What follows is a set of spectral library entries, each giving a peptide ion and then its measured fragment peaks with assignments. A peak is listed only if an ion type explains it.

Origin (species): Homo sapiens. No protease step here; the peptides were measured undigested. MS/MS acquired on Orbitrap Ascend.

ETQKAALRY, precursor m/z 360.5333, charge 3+
136.076 22 Imm-Y
213.087 8 b2-H2O+
226.136 6 y3++
271.176 6 internal KAA
321.156 21 y2-NH3+
338.182 34 y2+
341.146 7 b3-H2O+
434.239 6 y3-NH3+
451.266 97 y3+
469.241 10 b4-H2O+
522.305 100 y4+
540.278 21 b5-H2O+
593.341 95 y5+
721.437 12 y6+
832.469 44 y7-NH3+
Probability: 0.99

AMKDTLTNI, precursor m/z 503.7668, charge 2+
132.102 49 y1+
175.089 23 a2+
229.118 53 y2-NH3+
246.145 66 y2+
429.708 23 b8-NH3++
446.207 30 b4+
529.246 26 b5-H2O+
547.256 40 b5+
642.329 35 b6-H2O+
660.340 100 b6+
743.379 89 b7-H2O+
761.394 44 b7+
804.446 98 y7+
857.424 32 b8-H2O+
858.406 48 b8-NH3+
875.435 68 b8+
Probability: 0.99

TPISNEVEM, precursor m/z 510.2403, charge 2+
150.058 78 y1+
171.113 7 a2+
173.129 7 internal IS-CO
201.124 7 internal IS
229.119 6 internal EV
261.091 62 y2-H2O+
298.177 6 internal PIS
312.193 12 b3+
331.126 6 internal SNE
399.222 6 b4+
412.219 6 internal PISN
444.211 7 internal ISNE
495.256 8 b5-H2O+
513.269 20 b5+
541.265 14 internal PISNE
614.316 9 a6+
624.301 17 b6-H2O+
642.310 100 b6+
723.374 7 b7-H2O+
724.358 16 b7-NH3+
741.381 33 b7+
842.427 14 a8+
852.413 15 b8-H2O+
853.401 10 b8-NH3+
870.424 27 b8+
Probability: 0.99

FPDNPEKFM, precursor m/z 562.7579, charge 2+
120.081 78 Imm-F
150.059 16 y1+
217.134 43 a2+
245.129 21 b2+
297.127 25 y2+
327.129 13 internal PDN
332.161 20 a3+
355.198 22 internal PEK
425.223 9 y3+
474.197 10 b4+
488.233 13 b8++
651.317 24 y5+
700.296 24 b6+
765.362 11 y6+
828.391 62 b7+
880.389 14 y7+
975.463 11 b8+
977.442 100 y8+
Probability: 0.99

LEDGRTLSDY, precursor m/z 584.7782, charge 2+
136.076 20 Imm-Y
175.071 2 internal SD-CO
182.081 21 y1+
203.067 4 internal SD
215.139 35 a2+
243.134 15 b2+
297.108 11 y2+
358.161 3 b3+
384.140 3 y3+
494.240 3 b9++
571.284 3 b5+
644.336 2 a6+
672.334 3 b6+
757.416 4 a7+
785.417 15 b7+
811.395 15 y7+
844.455 2 a8+
854.438 7 b8-H2O+
872.449 14 b8+
908.412 6 y8-H2O+
926.422 100 y8+
987.475 35 b9+
1037.457 9 y9-H2O+
1055.466 38 y9+
Probability: 0.99